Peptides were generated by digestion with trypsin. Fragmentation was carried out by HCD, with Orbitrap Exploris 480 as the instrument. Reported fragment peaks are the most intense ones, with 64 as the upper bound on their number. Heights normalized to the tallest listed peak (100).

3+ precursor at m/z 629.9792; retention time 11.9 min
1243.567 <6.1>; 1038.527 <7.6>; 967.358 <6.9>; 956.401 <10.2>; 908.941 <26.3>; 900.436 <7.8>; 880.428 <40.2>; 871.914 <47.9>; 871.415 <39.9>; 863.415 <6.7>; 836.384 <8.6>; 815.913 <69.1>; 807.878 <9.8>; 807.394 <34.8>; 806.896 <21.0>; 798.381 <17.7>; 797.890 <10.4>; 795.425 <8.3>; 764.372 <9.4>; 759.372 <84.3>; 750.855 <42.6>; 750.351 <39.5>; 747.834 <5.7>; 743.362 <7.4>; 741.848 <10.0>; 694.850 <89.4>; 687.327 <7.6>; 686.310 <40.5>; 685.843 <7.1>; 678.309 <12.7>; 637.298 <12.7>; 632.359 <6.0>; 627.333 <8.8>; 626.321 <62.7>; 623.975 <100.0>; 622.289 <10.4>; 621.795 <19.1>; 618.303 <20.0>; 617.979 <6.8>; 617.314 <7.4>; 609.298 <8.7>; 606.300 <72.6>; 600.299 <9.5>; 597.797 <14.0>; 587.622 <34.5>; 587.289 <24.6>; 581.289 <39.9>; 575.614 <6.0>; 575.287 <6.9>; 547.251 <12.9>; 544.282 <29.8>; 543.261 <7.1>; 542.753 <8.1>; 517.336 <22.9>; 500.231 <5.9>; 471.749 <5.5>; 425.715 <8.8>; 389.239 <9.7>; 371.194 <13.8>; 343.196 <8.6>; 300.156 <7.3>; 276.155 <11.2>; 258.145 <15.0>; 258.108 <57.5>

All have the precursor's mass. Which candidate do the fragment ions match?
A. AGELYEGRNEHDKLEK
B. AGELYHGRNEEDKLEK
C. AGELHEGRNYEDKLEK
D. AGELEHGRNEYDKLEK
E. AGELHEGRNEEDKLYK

D.

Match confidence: almost certain, 99%
What each peak is:
| m/z | ion |
|---|---|
| 258.108 | b3 |
| 258.145 | y2-H2O |
| 276.155 | y2 |
| 300.156 | internal GEL |
| 343.196 | a4 |
| 371.194 | b4 |
| 389.239 | y3 |
| 425.715 | b8++ |
| 500.231 | b5 |
| 517.336 | y4 |
| 544.282 | y13+++ |
| 547.251 | b10++ |
| 587.289 | y14+++ |
| 587.622 | y14+++ M+1 |
| 606.300 | y15+++ |
| 609.298 | a6 |
| 617.314 | y10-H2O++ |
| 623.975 | prec-H2O+++ |
| 626.321 | y10++ |
| 632.359 | y5 |
| 637.298 | b6 |
| 685.843 | y11-H2O++ |
| 686.310 | b12++ |
| 694.850 | y11++ |
| 741.848 | b13-NH3++ |
| 750.351 | b13++ |
| 750.855 | y12-NH3++ |
| 759.372 | y12++ |
| 795.425 | y6 |
| 797.890 | b14-H2O++ |
| 798.381 | b14-NH3++ |
| 806.896 | b14++ |
| 807.394 | y13-NH3++ |
| 815.913 | y13++ |
| 871.415 | b15++ |
| 871.914 | y14-NH3++ |
| 880.428 | y14++ |
| 900.436 | y15-NH3++ |
| 908.941 | y15++ |
| 1038.527 | y8 |